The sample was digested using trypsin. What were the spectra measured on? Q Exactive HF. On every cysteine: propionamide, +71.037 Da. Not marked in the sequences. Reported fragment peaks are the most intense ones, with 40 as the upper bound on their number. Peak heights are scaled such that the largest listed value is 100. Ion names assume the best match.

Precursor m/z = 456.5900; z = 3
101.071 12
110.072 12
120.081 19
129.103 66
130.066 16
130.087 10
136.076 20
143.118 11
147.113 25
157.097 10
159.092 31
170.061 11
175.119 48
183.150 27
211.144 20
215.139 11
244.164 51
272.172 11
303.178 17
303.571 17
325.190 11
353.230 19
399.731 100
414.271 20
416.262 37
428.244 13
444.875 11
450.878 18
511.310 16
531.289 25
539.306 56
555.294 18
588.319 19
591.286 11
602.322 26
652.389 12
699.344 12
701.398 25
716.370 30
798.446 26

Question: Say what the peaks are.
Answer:
101.071	Q immonium
159.092	W immonium
175.119	y1
303.178	y2
353.230	b3
416.262	y3
531.289	y4
539.306	b4
588.319	b10-H2O^2+
602.322	y5
652.389	b5
699.344	y6-NH3
716.370	y6

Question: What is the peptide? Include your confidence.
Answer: RPVWINADIQR
How sure: 99%

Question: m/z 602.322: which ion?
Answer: m/z 602.322 corresponds to y5, i.e. the last 5 residues (ADIQR), charge 1+.

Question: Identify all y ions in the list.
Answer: y1, y2, y3, y4, y5 and y6.